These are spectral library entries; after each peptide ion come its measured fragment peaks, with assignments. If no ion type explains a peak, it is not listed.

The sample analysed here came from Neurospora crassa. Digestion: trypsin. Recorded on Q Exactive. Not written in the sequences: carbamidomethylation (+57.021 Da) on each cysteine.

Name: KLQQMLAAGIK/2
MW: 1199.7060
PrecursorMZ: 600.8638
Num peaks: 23
101.071 9 Imm-Q
101.108 7 a(1)+
104.053 8 Imm-M
129.102 100 y(1)-H2O+
130.086 32 y(1)-NH3+
147.113 40 y(1)+
224.175 7 b(2)-H2O+
242.150 16 int. AGI
242.186 8 b(2)+
260.197 10 y(2)+
313.187 6 int. LAAG
317.218 11 y(3)+
388.254 14 y(4)+
459.292 14 y(5)+
572.370 11 y(6)+
703.405 10 y(7)+
813.461 9 b(7)+
814.449 8 y(8)-NH3+
831.474 9 y(8)+
941.525 10 b(9)+
942.512 12 y(9)-NH3+
959.527 10 y(9)+
1072.620 11 y(10)+
Reliability: near certain

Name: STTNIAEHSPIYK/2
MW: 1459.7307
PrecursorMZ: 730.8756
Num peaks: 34
110.071 19 Imm-H
129.102 94 y(1)-H2O+
130.086 33 y(1)-NH3+
136.076 56 Imm-Y
147.113 60 y(1)+
161.092 26 a(2)+
171.076 26 b(2)-H2O+
183.149 18 int. PI-CO
185.092 8 int. SP
189.087 46 b(2)+
198.087 15 int. TN-H2O
211.144 12 int. PI
216.098 48 int. TN
225.098 6 int. HS
272.124 39 b(3)-H2O+
292.165 15 y(2)-H2O+
310.176 94 y(2)+
329.183 6 int. TNI
386.166 21 b(4)-H2O+
387.149 6 b(4)-NH3+
404.179 22 b(4)+
425.177 16 int. AEHS
435.237 5 int. HSPI
500.239 6 b(5)-NH3+
517.260 6 b(5)+
520.314 100 y(4)+
607.350 39 y(5)+
726.392 6 y(6)-H2O+
744.403 25 y(6)+
873.435 20 y(7)+
926.463 6 y(8)-H2O+
941.418 14 b(9)+
944.482 58 y(8)+
1057.556 13 y(9)+
Reliability: near certain

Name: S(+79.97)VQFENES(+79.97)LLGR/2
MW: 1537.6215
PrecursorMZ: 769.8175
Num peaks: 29
101.071 34 Imm-Q
102.055 8 Imm-E
120.081 17 Imm-F
158.093 4 y(1)-NH3+
169.097 38 b(2)-H3PO4+
175.119 25 y(1)+
215.114 5 y(2)-NH3+
228.135 4 int. VQ
232.141 58 y(2)+
239.079 8 a(2)+
244.092 5 int. EN
248.140 8 int. QF-CO
259.108 7 int. FE-H2O
267.074 5 b(2)+
276.135 5 int. QF
277.119 5 int. FE
297.156 100 b(3)-H3PO4+
345.225 27 y(3)+
395.132 13 b(3)+
444.225 14 b(4)-H3PO4+
458.309 14 y(4)+
527.332 22 y(5)-H3PO4+
573.269 5 b(5)-H3PO4+
625.304 5 y(5)+
656.376 18 y(6)-H3PO4+
868.394 5 y(7)+
899.460 39 y(8)-H3PO4+
1046.529 75 y(9)-H3PO4+
1144.508 5 y(9)+
Reliability: near certain

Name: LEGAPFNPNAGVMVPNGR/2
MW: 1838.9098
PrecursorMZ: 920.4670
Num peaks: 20
120.081 18 Imm-F
175.119 29 y(1)+
215.139 16 a(2)+
243.132 20 b(2)+
283.141 8 int. PNA
300.155 39 b(3)+
311.173 12 int. VPN
359.171 46 int. PFN
426.212 11 y(4)-NH3+
443.235 78 y(4)+
542.307 10 y(5)+
556.285 11 y(11)++
673.345 25 y(6)+
772.408 9 y(7)+
829.436 30 y(8)+
900.476 20 y(9)+
1014.516 9 y(10)+
1111.567 100 y(11)+
1225.607 18 y(12)+
1469.723 19 y(14)+
Reliability: near certain